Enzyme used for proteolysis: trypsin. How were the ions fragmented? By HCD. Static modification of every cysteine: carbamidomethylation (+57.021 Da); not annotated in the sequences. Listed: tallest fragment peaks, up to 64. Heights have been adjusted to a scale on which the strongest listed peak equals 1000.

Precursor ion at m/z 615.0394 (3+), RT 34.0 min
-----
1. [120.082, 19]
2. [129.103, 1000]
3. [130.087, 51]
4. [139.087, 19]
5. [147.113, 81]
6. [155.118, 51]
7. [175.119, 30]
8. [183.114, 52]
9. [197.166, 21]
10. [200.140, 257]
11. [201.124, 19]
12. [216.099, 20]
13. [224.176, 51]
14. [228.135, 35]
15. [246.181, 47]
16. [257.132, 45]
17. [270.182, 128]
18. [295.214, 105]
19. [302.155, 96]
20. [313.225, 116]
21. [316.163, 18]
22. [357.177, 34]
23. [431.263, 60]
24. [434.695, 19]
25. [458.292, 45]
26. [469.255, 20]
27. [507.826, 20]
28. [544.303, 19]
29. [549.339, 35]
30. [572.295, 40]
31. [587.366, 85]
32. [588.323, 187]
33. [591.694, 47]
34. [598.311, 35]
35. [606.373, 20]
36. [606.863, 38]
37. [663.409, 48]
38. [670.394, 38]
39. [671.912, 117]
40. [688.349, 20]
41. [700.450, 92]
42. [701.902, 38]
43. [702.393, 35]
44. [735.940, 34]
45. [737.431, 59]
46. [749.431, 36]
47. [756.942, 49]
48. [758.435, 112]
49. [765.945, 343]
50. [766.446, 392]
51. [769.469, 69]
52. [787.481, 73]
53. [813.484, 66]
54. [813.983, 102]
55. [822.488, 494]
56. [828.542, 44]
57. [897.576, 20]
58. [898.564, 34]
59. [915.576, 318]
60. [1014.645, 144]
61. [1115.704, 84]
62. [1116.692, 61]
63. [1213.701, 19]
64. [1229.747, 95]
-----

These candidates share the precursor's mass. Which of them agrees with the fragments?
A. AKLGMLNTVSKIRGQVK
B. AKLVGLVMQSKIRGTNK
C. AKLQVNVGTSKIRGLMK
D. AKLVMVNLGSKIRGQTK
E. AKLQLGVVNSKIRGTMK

A fits best. The b and y ions that match come to 18 for A, 5 for B, 6 for C, 5 for D and 6 for E.

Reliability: confident, 99%
Peak annotations: 147.113 = y1, 246.181 = y2, 431.263 = y4, 587.366 = y5, 700.450 = y6, 828.542 = y7, 915.576 = y8, 458.292 = y8^2, 1014.645 = y9, 507.826 = y9^2, 1115.704 = y10, 1229.747 = y11, 671.912 = y12^2, 737.431 = y13^2, 765.945 = y14^2, 822.488 = y15^2, 200.140 = b2, 313.225 = b3, 129.103 = y1-H2O, 130.087 = y1-NH3, 549.339 = y10-H2O^2, 606.863 = y11-NH3^2, 756.942 = y14-H2O^2, 813.484 = y15-H2O^2, 183.114 = b2-NH3, 295.214 = b3-H2O, 201.124 = internal TV, 216.099 = internal NT, 228.135 = internal LN, 302.155 = internal LGM, 766.446 = y14^2 iso1, 813.983 = y15-H2O^2 iso1